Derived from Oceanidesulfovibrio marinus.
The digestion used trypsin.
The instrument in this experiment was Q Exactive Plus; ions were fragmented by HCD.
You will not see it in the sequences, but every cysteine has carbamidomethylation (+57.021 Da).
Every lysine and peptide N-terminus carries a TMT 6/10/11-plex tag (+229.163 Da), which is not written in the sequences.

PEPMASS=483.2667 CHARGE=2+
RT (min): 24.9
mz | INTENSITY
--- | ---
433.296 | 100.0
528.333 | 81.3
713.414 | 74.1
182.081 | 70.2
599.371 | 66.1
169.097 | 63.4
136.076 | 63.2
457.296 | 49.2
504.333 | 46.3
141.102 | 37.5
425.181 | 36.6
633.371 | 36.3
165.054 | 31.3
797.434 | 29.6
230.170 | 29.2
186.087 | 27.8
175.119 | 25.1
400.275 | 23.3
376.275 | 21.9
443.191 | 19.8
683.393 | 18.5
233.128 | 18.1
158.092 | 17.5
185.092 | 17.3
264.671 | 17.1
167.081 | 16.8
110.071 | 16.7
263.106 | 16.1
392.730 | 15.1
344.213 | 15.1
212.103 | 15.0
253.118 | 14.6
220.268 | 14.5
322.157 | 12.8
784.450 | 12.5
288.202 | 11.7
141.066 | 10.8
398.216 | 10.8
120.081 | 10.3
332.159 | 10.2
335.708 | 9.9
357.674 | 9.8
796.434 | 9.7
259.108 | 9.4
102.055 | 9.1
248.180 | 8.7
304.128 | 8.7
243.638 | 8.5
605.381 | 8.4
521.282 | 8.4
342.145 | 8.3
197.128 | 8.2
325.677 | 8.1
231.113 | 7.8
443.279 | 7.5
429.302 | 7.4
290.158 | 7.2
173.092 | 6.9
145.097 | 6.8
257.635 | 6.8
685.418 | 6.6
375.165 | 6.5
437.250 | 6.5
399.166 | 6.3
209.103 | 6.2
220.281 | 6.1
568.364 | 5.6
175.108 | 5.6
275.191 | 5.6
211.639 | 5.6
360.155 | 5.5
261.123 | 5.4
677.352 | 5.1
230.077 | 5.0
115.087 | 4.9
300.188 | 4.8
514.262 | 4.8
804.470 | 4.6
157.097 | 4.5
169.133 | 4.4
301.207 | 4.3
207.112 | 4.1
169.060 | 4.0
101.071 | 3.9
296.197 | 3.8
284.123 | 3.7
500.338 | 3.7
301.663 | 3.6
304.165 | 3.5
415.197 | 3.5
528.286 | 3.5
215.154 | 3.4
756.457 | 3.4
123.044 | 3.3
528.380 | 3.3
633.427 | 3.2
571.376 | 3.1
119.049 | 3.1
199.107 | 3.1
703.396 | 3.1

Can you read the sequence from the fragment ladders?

The precursor ion (m/z 483.2667, charge 2+) has a neutral mass of 964.519 Da.

b series, N-terminal residue first, counted from a proton (1.007):
b1 344.213: +343.206 = N with the terminal +229.16
b2 457.296: +113.083 = L/I
b3 528.333: +71.037 = A
b4 599.371: +71.038 = A
b5 713.414: +114.043 = N
b6 784.450: +71.036 = A
The whole peptide (MH+ - H2O) lies 163.07 above the last b ion, matching Y

Peptide match NLAANAY; calc. mass 964.518 Da. The steps do not tell L from I, so the letters chosen there are not shown by the ladders.

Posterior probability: 0.98
Annotation: 136.076: immonium Y | 182.081: y1 | 230.170: whole tag | 253.118: y2 | 344.213: b1 | 429.302: a2 | 457.296: b2 | 500.338: a3 | 528.333: b3 | 571.376: a4 | 599.371: b4 | 685.418: a5 | 713.414: b5 | 756.457: a6 | 784.450: b6